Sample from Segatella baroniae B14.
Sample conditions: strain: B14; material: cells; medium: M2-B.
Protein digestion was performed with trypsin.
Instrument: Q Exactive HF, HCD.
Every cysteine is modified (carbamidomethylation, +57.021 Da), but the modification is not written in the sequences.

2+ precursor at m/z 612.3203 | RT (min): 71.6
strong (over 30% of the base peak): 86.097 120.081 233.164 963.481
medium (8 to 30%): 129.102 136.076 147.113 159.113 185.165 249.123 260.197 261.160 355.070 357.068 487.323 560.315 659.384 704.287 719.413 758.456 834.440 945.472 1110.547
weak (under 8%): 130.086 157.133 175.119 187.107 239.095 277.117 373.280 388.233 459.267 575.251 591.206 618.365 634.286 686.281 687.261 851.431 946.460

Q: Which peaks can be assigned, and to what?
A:
* 147.113 = y1
* 260.197 = y2
* 373.280 = y3
* 487.323 = y4
* 618.365 = y5
* 719.413 = y6
* 834.440 = y7
* 963.481 = y8
* 1110.547 = y9
* 261.160 = b2
* 129.102 = y1-H2O
* 130.086 = y1-NH3
* 945.472 = y8-H2O
* 946.460 = y8-NH3
* 233.164 = a2
* 249.123 = internal FE-CO
* 277.117 = internal FE
* 86.097 = L/I immonium
* 120.081 = F immonium

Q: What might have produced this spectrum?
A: LFEDTMNLLK
Confidence: 99%